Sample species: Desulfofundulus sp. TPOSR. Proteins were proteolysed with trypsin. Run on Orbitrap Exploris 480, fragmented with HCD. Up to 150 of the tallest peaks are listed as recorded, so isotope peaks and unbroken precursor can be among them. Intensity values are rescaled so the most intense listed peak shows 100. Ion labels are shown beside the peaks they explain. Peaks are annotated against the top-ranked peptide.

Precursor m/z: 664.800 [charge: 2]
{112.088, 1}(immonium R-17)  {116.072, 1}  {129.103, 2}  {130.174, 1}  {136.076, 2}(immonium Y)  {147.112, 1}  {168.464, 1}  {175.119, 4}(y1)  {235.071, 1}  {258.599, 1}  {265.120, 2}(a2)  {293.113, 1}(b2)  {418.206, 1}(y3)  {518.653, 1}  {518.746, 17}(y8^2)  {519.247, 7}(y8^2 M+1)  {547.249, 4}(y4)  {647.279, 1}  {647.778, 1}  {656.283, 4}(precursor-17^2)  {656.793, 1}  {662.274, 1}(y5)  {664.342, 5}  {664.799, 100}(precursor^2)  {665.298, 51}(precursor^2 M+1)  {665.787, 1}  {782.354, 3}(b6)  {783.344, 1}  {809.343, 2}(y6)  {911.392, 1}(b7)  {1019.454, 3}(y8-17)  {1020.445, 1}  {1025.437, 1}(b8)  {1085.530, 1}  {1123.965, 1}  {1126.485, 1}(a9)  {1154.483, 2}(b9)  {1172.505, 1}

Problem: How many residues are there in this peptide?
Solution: The peptide is 10 residues long.

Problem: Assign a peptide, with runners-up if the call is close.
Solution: YEARFDENER, probability 99%